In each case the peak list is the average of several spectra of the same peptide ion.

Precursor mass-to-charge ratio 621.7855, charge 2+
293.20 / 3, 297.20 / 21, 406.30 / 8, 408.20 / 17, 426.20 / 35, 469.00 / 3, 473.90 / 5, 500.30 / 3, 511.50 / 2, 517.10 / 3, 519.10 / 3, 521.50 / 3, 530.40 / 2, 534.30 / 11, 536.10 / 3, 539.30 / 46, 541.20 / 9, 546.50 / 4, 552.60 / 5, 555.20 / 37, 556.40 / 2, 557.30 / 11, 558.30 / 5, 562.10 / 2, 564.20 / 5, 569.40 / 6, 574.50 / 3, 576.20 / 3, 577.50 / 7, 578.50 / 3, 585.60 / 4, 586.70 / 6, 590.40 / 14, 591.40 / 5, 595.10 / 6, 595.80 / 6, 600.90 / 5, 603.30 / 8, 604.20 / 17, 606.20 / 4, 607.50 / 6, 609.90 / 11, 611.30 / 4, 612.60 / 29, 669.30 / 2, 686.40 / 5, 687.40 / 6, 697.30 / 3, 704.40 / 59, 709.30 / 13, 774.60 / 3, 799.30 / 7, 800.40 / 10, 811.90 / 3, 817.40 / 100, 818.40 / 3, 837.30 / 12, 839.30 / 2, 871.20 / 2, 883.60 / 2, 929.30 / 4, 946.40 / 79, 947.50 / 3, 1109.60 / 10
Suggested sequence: YGGQQGLIEYD
Probability correct: 99%
Theoretical neutral mass: 1241.5564 Da
Explained intensity: 64%
Protein match: Dual specificity phosphatase ibp1 (ibp1, Q8WZK3)
Location: 128-138
Interpreted peaks: 297.20 y2 | 406.30 b4 | 408.20 y3-18 | 426.20 y3 | 534.30 b5 | 539.30 y4 | 612.60 parent-18^2+ | 686.40 b7-18 | 687.40 b7-17 | 704.40 b7 | 709.30 y6 | 800.40 b8-17 | 817.40 b8 | 818.40 b8 isotope | 837.30 y7 | 946.40 b9 | 1109.60 b10

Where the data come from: Taxon: Schizosaccharomyces pombe. Fragmentation: CID. Fragment m/z values are accurate only to about 0.5.